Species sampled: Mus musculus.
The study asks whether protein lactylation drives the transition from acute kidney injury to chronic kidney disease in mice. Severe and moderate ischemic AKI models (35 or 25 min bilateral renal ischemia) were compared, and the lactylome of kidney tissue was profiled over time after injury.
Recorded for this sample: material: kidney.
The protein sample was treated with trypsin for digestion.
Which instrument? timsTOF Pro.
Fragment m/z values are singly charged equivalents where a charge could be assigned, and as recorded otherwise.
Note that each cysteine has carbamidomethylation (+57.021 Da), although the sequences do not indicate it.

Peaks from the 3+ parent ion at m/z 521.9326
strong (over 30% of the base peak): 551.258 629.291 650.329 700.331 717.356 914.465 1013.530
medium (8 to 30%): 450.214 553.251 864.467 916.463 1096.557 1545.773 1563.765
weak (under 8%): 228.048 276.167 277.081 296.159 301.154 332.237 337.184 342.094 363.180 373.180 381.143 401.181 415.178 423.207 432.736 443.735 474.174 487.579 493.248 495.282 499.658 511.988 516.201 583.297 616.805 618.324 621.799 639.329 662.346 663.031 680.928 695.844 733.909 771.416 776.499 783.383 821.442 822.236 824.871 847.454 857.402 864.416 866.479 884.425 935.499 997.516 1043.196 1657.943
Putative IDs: {"REDDIAK(+86.04)VTSGMR": "strong, 90%"}
Precursor mass error: +2.4 ppm | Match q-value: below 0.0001 | Protein match: Xanthine dehydrogenase/oxidase (Xdh, Q00519) | Position in protein: 429-441 | Taxon: Mus musculus | Precursor neutral mass: 1562.776 Da | Order not shown by the fragments: R1-D3, G11-R13
Explained peaks: 650.329 -> y6 | 914.465 -> b7 | 551.258 -> y5 | 700.331 -> b6 | 629.291 -> b5 | 1013.530 -> b8 | 450.214 -> y4 | 864.467 -> y7 | 1096.557 -> b9-H2O | 516.201 -> b4 | 432.736 -> y7++ | 363.180 -> y3 | 401.181 -> b3 | 935.499 -> y8 | 373.180 -> a3